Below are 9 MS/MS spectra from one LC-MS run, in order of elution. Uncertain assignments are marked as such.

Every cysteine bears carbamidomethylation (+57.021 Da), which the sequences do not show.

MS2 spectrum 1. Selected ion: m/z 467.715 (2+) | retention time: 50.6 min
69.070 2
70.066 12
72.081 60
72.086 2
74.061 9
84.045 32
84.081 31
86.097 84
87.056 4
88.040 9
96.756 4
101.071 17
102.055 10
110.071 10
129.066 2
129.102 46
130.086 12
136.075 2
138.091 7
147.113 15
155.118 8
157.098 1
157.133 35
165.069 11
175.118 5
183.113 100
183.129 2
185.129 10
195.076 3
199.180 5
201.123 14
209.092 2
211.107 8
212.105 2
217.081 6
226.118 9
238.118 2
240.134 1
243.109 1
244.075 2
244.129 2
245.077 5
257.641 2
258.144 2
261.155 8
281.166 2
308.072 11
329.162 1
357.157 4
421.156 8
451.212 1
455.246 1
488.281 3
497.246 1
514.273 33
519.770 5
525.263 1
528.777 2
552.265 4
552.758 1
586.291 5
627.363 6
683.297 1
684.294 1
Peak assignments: 175.118 = y1; 514.273 = y5; 257.641 = y5²⁺; 627.363 = y6; 308.072 = b2; 421.156 = b3; 497.246 = y5-NH3; 244.075 = b2-CH4SO; 357.157 = b3-CH4SO; 243.109 = int NAG; 70.066 = P immonium; 86.097 = L/I immonium; 87.056 = N immonium
Proposed peptide: M[+15.9949]CLPNAGR (0.90)
Modified residues: oxidation on M1
Matched intensity: 25%
Bonds covered: 3 of 7
Neutral mass: 933.415 Da

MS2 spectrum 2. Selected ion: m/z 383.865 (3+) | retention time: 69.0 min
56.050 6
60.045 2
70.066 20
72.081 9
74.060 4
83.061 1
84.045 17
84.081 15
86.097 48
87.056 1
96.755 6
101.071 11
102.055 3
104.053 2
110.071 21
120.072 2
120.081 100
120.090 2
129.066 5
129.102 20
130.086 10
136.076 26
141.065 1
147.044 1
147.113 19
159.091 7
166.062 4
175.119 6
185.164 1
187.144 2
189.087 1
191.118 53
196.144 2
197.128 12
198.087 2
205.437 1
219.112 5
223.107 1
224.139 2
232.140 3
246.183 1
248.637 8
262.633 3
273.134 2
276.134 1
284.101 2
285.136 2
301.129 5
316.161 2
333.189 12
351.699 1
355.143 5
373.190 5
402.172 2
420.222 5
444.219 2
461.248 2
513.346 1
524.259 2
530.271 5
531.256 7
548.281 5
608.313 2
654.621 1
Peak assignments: 175.119 = y1; 232.140 = y2; 333.189 = y3; 461.248 = y4; 608.313 = y5; 373.190 = y6²⁺; 316.161 = y3-NH3; 444.219 = y4-NH3; 224.139 = b2-H2O; 524.259 = b4-H2O; 262.633 = b4-H2O²⁺; 101.071 = a1; 273.134 = int YH-CO; 276.134 = int FQ; 285.136 = int HF; 301.129 = int YH; 74.060 = T immonium; 84.045 = Q-NH3 immonium; 86.097 = L/I immonium; 110.071 = H immonium; 120.081 = F immonium; 136.076 = Y immonium
Proposed peptide: QLYHFQTGR (0.99)
Modified residues: none
Matched intensity: 51%
Bonds covered: 6 of 8
Neutral mass: 1148.573 Da

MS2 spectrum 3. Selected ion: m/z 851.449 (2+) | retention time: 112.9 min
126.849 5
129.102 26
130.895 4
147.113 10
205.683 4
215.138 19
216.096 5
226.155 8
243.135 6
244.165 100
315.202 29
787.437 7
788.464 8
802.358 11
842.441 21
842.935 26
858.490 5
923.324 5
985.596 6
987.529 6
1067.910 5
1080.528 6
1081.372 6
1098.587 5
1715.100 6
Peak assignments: 147.113 = y1; 244.165 = y2; 315.202 = y3; 858.490 = y8; 987.529 = y9; 243.135 = b2; 129.102 = y1-H2O; 226.155 = y2-H2O; 215.138 = a2; 842.441 = precursor-H2O²⁺; 842.935 = precursor-NH3²⁺; 216.096 = int NT
Proposed peptide: ELENTKEETISIAPK (0.90)
Modified residues: none
Matched intensity: 77%
Bonds covered: 6 of 14
Neutral mass: 1700.883 Da

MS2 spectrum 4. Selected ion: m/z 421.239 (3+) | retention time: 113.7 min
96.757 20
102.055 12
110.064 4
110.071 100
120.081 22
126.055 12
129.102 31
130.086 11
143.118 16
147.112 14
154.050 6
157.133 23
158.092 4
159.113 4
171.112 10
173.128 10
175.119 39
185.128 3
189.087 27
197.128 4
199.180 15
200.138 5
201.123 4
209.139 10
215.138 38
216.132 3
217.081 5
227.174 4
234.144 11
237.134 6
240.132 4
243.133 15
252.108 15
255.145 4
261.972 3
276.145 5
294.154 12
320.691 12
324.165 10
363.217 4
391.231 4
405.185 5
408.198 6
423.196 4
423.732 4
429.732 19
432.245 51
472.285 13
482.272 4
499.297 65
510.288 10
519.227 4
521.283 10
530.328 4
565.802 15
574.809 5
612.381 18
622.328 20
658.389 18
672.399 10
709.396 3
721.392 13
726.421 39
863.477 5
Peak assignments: 175.119 = y1; 499.297 = y4; 612.381 = y5; 726.421 = y6; 863.477 = y7; 432.245 = y7²⁺; 510.288 = y9²⁺; 574.809 = y10²⁺; 243.133 = b2; 158.092 = y1-NH3; 482.272 = y4-NH3; 709.396 = y6-NH3; 423.732 = y7-NH3²⁺; 565.802 = y10-H2O²⁺; 215.138 = a2; 209.139 = int VH-CO; 237.134 = int VH; 252.108 = int HN; 294.154 = int GVH; 408.198 = int GVHN; 423.196 = int EGVH; 102.055 = E immonium; 110.071 = H immonium
Proposed peptide: IEGVHNLPNIR (0.99)
Modified residues: none
Matched intensity: 53%
Bonds covered: 7 of 10
Neutral mass: 1260.695 Da

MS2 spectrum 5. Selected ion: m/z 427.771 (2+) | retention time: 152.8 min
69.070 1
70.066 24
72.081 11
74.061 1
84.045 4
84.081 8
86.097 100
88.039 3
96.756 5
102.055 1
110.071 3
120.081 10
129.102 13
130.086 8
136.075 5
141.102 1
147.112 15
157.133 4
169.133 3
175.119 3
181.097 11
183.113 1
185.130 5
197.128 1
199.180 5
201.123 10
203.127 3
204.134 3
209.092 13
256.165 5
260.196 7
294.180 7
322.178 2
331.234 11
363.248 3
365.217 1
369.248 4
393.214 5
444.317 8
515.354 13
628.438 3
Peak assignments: 147.112 = y1; 260.196 = y2; 331.234 = y3; 444.317 = y4; 515.354 = y5; 628.438 = y6; 363.248 = y7²⁺; 129.102 = y1-H2O; 130.086 = y1-NH3; 209.092 = b2-H2O; 322.178 = b3-H2O; 393.214 = b4-H2O; 102.055 = a1; 157.133 = int IA-CO; 185.130 = int IA; 256.165 = int ALA; 369.248 = int IALA; 70.066 = P immonium; 84.045 = E-H2O immonium; 84.081 = K-NH3 immonium; 86.097 = L/I immonium
Proposed peptide: EPIALALK (0.99)
Modified residues: none
Matched intensity: 74%
Bonds covered: 7 of 7
Neutral mass: 853.527 Da

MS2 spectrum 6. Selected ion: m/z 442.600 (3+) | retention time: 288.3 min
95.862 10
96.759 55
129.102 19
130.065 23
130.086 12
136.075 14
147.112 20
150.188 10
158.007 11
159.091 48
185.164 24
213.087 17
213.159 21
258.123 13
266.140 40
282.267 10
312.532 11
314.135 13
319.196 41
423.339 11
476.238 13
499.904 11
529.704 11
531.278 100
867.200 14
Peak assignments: 147.112 = y1; 319.196 = y3; 531.278 = y5; 266.140 = y5²⁺; 213.159 = b2; 129.102 = y1-H2O; 130.086 = y1-NH3; 185.164 = a2; 213.087 = int PD; 258.123 = int AW; 314.135 = int PDT; 159.091 = W immonium
Proposed peptide: LVLIAWVPDTAK (0.90)
Modified residues: none
Matched intensity: 64%
Bonds covered: 4 of 11
Neutral mass: 1324.778 Da

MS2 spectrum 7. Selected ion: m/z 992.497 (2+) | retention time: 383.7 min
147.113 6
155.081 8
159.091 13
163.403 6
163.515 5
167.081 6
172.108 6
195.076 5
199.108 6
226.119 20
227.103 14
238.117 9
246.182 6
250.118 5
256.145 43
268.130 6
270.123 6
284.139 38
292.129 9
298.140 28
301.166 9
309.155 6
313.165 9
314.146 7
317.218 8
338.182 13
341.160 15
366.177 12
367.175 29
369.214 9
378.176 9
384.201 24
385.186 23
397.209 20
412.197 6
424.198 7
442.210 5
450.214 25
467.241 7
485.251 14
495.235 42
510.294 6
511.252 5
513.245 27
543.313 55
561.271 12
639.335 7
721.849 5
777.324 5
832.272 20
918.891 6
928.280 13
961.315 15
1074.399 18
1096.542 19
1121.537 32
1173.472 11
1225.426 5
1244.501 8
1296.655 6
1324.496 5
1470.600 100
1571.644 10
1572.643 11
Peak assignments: 1096.542 = y9; 1296.655 = y11; 298.140 = b3-H2O
Proposed peptide: VTDCVISIPIYFADSQR (0.60) / something else (0.40)
Neutral mass: 1982.979 Da

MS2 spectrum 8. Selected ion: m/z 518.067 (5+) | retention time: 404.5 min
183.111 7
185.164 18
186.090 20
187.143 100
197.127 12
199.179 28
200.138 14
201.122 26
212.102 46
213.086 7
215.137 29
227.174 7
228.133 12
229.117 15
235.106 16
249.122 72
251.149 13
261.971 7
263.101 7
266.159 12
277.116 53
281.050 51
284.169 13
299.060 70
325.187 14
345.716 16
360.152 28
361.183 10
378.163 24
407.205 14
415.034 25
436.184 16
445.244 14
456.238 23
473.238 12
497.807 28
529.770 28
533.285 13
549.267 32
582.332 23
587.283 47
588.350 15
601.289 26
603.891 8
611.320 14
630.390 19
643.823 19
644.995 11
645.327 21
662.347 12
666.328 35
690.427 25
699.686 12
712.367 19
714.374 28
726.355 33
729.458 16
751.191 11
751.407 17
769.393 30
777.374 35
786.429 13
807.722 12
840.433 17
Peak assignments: 284.169 = y2; 712.367 = y6; 769.393 = y7; 666.328 = y18³⁺; 277.116 = b2; 378.163 = b3; 266.159 = y2-H2O; 360.152 = b3-H2O; 473.238 = b4-H2O; 249.122 = a2
Proposed peptide: FETIVPNIHAIGDCIHGPM[+15.9949]LAHK (0.90)
Modified residues: oxidation on M19
Matched intensity: 20%
Bonds covered: 6 of 22
Neutral mass: 2585.299 Da

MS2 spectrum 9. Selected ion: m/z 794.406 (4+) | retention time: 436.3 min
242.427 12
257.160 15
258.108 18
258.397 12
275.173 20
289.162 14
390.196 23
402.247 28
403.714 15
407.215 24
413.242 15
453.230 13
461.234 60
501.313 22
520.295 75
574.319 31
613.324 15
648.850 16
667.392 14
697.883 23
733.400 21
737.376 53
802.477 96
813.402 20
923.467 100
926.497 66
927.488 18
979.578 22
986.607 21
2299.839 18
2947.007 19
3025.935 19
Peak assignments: 275.173 = y2; 390.196 = y3; 461.234 = y4; 574.319 = y5; 737.376 = y6; 923.467 = y7; 813.402 = b7; 926.497 = b8; 257.160 = y2-H2O; 453.230 = y7-H2O²⁺; 258.108 = int ADA
Proposed peptide: LPNELVM[+15.9949]LIADAVLGSDDQQIWYIADQK (0.90)
Modified residues: oxidation on M7
Matched intensity: 45%
Bonds covered: 8 of 27
Neutral mass: 3173.595 Da
Probable co-eluting peptide: KPLVIIAEDIDGEALSTLVLNR/3 at m/z 793.79, with 289.162 = y2; 402.247 = y3; 501.313 = y4; 802.477 = y7; 979.578 = b9

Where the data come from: Sample: Trichoplax sp. H2. Recorded for this sample: material: whole animals. Proteins were cut into peptides with trypsin. Acquisition: HCD on Q Exactive.